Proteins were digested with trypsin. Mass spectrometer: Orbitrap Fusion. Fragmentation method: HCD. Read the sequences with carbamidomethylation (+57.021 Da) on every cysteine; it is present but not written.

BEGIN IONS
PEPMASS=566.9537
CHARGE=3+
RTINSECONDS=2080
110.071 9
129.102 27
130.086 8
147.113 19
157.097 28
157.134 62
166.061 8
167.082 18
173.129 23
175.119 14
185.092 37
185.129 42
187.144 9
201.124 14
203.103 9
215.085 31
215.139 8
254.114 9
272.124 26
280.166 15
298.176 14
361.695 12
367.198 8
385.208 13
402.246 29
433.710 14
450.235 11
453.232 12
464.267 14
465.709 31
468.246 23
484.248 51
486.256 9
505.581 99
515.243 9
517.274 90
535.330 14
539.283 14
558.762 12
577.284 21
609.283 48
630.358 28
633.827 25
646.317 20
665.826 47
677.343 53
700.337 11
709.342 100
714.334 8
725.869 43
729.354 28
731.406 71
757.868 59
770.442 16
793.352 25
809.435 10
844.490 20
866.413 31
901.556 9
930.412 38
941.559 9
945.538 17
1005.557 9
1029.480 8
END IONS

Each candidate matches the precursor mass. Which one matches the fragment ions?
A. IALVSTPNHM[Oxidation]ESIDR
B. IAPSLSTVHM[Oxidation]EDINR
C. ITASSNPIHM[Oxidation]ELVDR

Option: B; peptide: IAPSLSTVHM[Oxidation]EDINR. Ion matches (b and y): 3 for A, 14 for B and 2 for C.

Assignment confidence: very strong, 99%
Interpreted peaks:
m/z 110.07: H immonium
m/z 157.13: a2
m/z 175.12: y1
m/z 185.13: b2
m/z 280.17: internal PSL-H2O
m/z 298.18: internal PSL
m/z 385.21: internal PSLS
m/z 402.25: y3
m/z 433.71: y7-CH4SO++
m/z 465.71: y7++
m/z 486.26: internal PSLST
m/z 505.58: y13+++
m/z 515.24: y8++
m/z 517.27: y4
m/z 577.28: y10-CH4SO++
m/z 609.28: y10++
m/z 633.83: y11-CH4SO++
m/z 646.32: y5
m/z 665.83: y11++
m/z 677.34: y12-CH4SO++
m/z 700.34: y12-H2O++
m/z 709.34: y12++
m/z 725.87: y13-CH4SO++
m/z 729.35: y6-CH4SO
m/z 757.87: y13++
m/z 793.35: y6
m/z 866.41: y7-CH4SO
m/z 930.41: y7
m/z 1029.48: y8
Probably co-isolated: STTLTLPSSAR/2 at m/z 567.31, with y6 630.36, y7 731.41, y8 844.49, y9 945.54